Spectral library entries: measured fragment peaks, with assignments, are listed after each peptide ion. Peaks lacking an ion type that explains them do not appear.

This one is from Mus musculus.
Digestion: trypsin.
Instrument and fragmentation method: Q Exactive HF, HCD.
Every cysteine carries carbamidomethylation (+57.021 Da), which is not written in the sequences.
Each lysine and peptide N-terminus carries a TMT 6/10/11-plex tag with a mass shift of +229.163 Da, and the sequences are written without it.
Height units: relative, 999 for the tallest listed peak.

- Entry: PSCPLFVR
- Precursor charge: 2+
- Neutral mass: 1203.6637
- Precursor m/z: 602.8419
120.081, 463 <imm. F>
133.043, 58 <imm. C(cam)>
157.108, 19 <y1-H2O>
158.093, 153 <y1-NH3>
175.119, 682 <y1>
230.170, 999 <tag ion>
257.161, 94 <y2-NH3>
274.187, 97 <y2>
327.112, 54 <internal-SCP-H2O>
345.123, 46 <internal-SCP>
358.213, 211 <internal-PLF>
371.175, 130 <internal-CPL>
386.260, 66 <a2>
396.245, 41 <b2-H2O>
404.229, 84 <y3-NH3>
414.255, 110 <b2>
421.256, 71 <y3>
457.281, 56 <internal-PLFV>
458.206, 13 <internal-SCPL>
518.243, 17 <internal-CPLF>
546.291, 179 <a3>
556.276, 31 <b3-H2O>
574.286, 749 <b3>
614.367, 129 <y5-NH3>
631.393, 201 <y5>
671.339, 67 <b4>
756.428, 256 <a5>
774.399, 19 <y6-NH3>
784.423, 337 <b5>
791.423, 57 <y6>
878.455, 101 <y7>
903.497, 123 <a6>
931.492, 133 <b6>
Match confidence: near certain

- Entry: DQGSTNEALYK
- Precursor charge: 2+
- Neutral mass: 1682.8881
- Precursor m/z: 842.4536
136.076, 47 <imm. Y>
216.098, 14 <internal-TN>
230.170, 999 <tag ion>
244.093, 38 <internal-NE>
315.130, 45 <internal-NEA>
345.196, 443 <b1>
359.248, 14 <y1-NH3>
376.275, 538 <y1>
445.260, 91 <a2>
473.255, 164 <b2>
502.282, 25 <a3>
530.277, 145 <b3>
539.339, 410 <y2>
589.315, 78 <a4>
599.298, 20 <b4-H2O>
617.309, 112 <b4>
652.422, 191 <y3>
690.360, 68 <a5>
700.345, 43 <b5-H2O>
718.357, 111 <b5>
723.460, 209 <y4>
804.404, 40 <a6>
814.391, 14 <b6-H2O>
832.400, 185 <b6>
833.443, 11 <precursor-H2O^2>
833.942, 18 <precursor-NH3^2>
834.489, 47 <y5-H2O>
852.504, 25 <y5>
933.449, 130 <a7>
943.429, 51 <b7-H2O>
961.443, 392 <b7>
966.543, 62 <y6>
1004.482, 69 <a8>
1014.466, 21 <b8-H2O>
1015.455, 21 <b8-NH3>
1032.479, 340 <b8>
1067.591, 25 <y7>
1117.567, 60 <a9>
1145.562, 142 <b9>
1154.628, 16 <y8>
1211.645, 50 <y9>
1308.625, 65 <b10>
1339.706, 13 <y10>
Match confidence: near certain

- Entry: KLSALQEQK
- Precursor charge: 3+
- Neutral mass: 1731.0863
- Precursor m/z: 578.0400
230.170, 999 <tag ion>
376.275, 364 <y1>
394.275, 41 <b3^2>
487.308, 105 <y2-NH3>
504.334, 142 <y2>
550.366, 35 <b6^2>
587.428, 113 <b1>
633.377, 101 <y3>
700.513, 41 <b2>
744.408, 41 <y4-NH3>
761.434, 42 <y4>
787.545, 30 <b3>
858.580, 30 <b4>
1145.673, 36 <y8>
Match confidence: near certain

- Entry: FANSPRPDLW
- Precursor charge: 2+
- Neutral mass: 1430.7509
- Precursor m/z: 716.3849
120.081, 45 <imm. F>
159.092, 65 <imm. W>
205.098, 151 <y1>
230.170, 999 <tag ion>
318.181, 140 <y2>
326.171, 214 <internal-PDL>
349.244, 230 <a1>
377.239, 328 <b1>
420.281, 49 <a2>
448.276, 217 <b2>
466.242, 61 <internal-PRPD>
530.261, 140 <y4>
557.794, 55 <b8^2>
562.318, 382 <b3>
621.356, 178 <a4>
649.352, 354 <b4>
783.414, 152 <y6>
870.449, 42 <y7>
885.477, 196 <b6-NH3>
1055.526, 51 <y9>
1097.557, 55 <b8-NH3>
Match confidence: near certain